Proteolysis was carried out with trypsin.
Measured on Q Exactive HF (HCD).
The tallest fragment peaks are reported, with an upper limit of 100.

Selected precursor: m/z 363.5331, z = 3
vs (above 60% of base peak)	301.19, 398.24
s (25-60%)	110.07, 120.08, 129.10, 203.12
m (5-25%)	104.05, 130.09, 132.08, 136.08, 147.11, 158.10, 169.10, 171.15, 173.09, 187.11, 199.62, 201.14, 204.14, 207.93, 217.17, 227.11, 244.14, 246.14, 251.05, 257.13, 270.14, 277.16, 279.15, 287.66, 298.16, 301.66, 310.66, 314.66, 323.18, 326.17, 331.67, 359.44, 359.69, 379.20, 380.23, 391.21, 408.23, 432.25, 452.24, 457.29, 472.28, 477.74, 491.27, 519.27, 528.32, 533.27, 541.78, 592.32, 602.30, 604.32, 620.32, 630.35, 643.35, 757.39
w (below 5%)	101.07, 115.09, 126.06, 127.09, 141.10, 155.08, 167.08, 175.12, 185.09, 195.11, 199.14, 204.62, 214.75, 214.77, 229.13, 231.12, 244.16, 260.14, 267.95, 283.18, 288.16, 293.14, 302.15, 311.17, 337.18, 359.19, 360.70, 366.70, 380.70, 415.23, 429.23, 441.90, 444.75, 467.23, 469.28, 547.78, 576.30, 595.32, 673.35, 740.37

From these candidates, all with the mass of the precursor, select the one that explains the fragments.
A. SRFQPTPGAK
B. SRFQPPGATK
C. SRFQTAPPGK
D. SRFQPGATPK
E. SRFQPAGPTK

Option C. Matched ions (b and y): 6 for A, 5 for B, 12 for C, 8 for D and 5 for E.

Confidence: 99%
Fragment ions:
- 147.11: y1
- 204.14: y2
- 301.19: y3
- 398.24: y4
- 199.62: y4^2+
- 469.28: y5
- 244.14: b2
- 391.21: b3
- 519.27: b4
- 260.14: b4^2+
- 620.32: b5
- 310.66: b5^2+
- 129.10: y1-18
- 130.09: y1-17
- 187.11: y2-17
- 283.18: y3-18
- 380.23: y4-18
- 452.24: y5-17
- 227.11: b2-17
- 602.30: b5-18
- 301.66: b5-18^2+
- 302.15: b5-17^2+
- 673.35: b6-18
- 337.18: b6-18^2+
- 491.27: a4
- 592.32: a5
- 270.14: internal-TAP
- 101.07: Q immonium
- 120.08: F immonium